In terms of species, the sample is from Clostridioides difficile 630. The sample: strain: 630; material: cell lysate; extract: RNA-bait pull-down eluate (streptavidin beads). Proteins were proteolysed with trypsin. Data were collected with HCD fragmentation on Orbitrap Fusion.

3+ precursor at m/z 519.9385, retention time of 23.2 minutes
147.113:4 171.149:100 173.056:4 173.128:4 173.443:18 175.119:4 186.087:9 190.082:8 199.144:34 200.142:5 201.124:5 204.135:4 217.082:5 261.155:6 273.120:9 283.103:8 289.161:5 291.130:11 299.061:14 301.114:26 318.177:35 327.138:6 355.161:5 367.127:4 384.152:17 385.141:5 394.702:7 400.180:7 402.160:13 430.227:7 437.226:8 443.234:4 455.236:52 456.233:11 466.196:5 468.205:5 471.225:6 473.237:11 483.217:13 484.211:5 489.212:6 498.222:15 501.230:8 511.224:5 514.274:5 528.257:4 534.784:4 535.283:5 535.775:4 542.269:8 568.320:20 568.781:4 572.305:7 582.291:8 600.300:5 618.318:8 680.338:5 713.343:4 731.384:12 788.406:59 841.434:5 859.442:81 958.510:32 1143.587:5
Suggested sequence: VVTN[+0.9840]GQVAGYIHGGGK (95%)
Molecular formula: C68H108N20O22
Precursor mass error: -0.7 ppm
Intensity explained: 67%
Bonds covered: 12 of 15
Neutral mass: 1556.794 Da
Residues whose order the peaks leave open: T3-N4, G5-Q6
Ion assignments:
y1	147.113
a2	171.149
internal-N[+0.9840]G	173.056
internal-VT-CO	173.128
internal-GQ	186.087
b2	199.144
internal-VT	201.124
y2	204.135
internal-TN[+0.9840]	217.082
y3	261.155
internal-N[+0.9840]GQ	301.114
y4	318.177
y8²⁺	394.702
internal-N[+0.9840]GQV	400.180
internal-TN[+0.9840]GQ	402.160
y9²⁺	430.227
y5	455.236
y6	568.320
y12²⁺	572.305
b6-H2O	582.291
b6	600.300
y14²⁺	680.338
y7	731.384
y8	788.406
y9	859.442
y10	958.510
y12	1143.587